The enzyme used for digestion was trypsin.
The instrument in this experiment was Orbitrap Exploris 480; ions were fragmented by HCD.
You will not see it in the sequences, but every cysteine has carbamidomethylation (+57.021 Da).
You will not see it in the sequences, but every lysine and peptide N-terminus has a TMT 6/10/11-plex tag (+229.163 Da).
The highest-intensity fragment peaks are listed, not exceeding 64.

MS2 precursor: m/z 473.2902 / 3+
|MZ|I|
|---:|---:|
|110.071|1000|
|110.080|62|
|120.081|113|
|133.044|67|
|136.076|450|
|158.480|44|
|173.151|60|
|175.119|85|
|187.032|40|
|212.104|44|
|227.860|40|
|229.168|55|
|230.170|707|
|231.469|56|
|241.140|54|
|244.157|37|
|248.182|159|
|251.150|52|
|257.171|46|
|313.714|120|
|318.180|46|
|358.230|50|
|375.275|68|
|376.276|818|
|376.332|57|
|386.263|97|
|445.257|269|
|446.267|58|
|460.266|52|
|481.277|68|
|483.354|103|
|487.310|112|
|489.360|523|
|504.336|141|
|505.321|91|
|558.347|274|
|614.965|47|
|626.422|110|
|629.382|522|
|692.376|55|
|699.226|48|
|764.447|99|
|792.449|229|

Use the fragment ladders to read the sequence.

The precursor's neutral mass is 1416.849 Da, given m/z 473.2902 and charge 3+.

We read the y series from the C-terminus, starting from water plus a proton (19.018):
y1 376.276: +357.258 = K(+229.16)
y2 489.360: +113.084 = L/I
y3 626.422: +137.062 = H
The last y ion falls 791.43 short of MH+, which corresponds to unidentified residues

Reading from the N-terminal end, the b series starts at a proton (1.007):
b1 358.230: +357.223 = Q with the terminal +229.16
b2 445.257: +87.027 = S
b3 558.347: +113.090 = L/I
b4 629.382: +71.035 = A
b5 792.449: +163.067 = Y
Last b ion to whole peptide (MH+, less water): 607.40 = unidentified residues

It matches QSIAYHLK, which is 1416.849 Da by calculation. The steps do not tell L from I, so the letters chosen there are not shown by the ladders.

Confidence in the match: 99%
Interpreted peaks: {"imm H": 110.071, "y1": 376.276, "tag ion": 230.170, "y2": 489.360, "b4": 629.382, "imm Y": 136.076, "b3": 558.347, "b2": 445.257, "b5": 792.449, "y3^2+": 313.714, "y6^2+": 487.310, "y3": 626.422, "int HL": 251.150, "b1": 358.230}